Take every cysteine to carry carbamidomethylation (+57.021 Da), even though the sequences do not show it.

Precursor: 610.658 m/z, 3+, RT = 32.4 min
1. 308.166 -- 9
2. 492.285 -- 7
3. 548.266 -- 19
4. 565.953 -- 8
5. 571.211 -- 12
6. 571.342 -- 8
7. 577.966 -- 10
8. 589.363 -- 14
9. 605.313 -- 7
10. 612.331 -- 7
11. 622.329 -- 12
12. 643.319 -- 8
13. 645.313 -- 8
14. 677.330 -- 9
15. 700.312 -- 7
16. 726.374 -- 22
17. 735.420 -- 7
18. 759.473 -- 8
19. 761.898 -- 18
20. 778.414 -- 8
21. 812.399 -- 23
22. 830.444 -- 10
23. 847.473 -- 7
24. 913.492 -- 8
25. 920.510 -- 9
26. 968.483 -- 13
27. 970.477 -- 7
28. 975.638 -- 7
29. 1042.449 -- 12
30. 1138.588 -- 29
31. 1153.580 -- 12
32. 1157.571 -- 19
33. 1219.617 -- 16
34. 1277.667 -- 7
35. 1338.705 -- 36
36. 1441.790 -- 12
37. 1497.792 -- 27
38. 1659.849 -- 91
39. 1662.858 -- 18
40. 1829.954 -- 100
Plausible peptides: no reliable match
Precursor neutral mass: 1828.952 Da

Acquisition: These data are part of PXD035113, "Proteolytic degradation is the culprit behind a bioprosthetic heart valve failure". Sample organism: Homo sapiens. Protein cleavage by trypsin. The instrument was maXis.